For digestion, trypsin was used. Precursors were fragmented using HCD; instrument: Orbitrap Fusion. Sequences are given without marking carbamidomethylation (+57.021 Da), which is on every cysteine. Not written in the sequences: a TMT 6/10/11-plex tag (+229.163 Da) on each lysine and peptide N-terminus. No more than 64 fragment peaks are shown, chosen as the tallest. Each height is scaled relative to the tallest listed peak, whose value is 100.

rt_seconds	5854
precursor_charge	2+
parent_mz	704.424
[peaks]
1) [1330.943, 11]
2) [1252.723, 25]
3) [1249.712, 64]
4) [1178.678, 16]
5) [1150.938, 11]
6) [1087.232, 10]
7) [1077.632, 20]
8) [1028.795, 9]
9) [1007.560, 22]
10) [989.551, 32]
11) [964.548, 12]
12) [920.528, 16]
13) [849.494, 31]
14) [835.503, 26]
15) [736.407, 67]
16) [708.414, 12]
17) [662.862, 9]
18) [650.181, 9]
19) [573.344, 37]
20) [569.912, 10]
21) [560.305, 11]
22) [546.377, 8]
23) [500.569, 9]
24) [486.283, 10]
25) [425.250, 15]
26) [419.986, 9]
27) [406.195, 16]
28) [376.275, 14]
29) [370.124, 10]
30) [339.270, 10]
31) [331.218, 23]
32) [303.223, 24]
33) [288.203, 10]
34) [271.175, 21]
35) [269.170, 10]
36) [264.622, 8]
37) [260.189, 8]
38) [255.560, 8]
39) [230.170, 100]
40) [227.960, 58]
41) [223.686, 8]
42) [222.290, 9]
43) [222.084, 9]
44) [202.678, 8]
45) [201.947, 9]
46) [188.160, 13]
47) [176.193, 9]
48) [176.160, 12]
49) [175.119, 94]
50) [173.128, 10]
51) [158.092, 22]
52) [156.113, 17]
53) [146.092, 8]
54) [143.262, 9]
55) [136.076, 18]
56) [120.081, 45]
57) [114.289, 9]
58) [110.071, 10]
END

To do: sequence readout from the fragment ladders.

Since the precursor at m/z 704.424 has charge 2+, its neutral mass is 1406.833 Da.

Reading from the C-terminal end, the y series starts at water plus a proton (19.018):
y1 175.119: +156.101 = R
y2 288.203: +113.084 = L/I
y(n) 835.503: +547.300 = a stretch that the mass alone does not identify
y(n) 964.548: +129.045 = E
y(n) 1077.632: +113.084 = L/I
End of the y ladder to MH+: 330.21 = T with the terminal +229.16

Beginning at a proton (1.007), read the b ions from the N-terminus:
b1 331.218: +330.211 = T with the terminal +229.16
b3 573.344: +242.126 = maybe E + L/I; order not shown
b4 736.407: +163.063 = Y
b5 849.494: +113.087 = L/I
b6 920.528: +71.034 = A
b7 1007.560: +87.032 = S
Interval from the last b ion to the full peptide (MH+ less H2O): 382.27 = a stretch that the mass alone does not identify

Given the precursor mass, the b ion at 1007.560 and the y ion at 288.203 break bonds that are 113.09 apart: L/I

The matched sequence, TLEYIASILR, has a theoretical mass of 1406.834 Da. Telling L from I takes more than these masses.

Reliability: 0.99
Fragment annotation:
- 136.076: imm Y
- 158.092: y1-NH3
- 175.119: y1
- 230.170: intact tag
- 271.175: y2-NH3
- 288.203: y2
- 303.223: a1
- 331.218: b1
- 406.195: internal LEY
- 573.344: b3
- 708.414: a4
- 736.407: b4
- 835.503: y7
- 849.494: b5
- 920.528: b6
- 964.548: y8
- 989.551: b7-H2O
- 1007.560: b7
- 1077.632: y9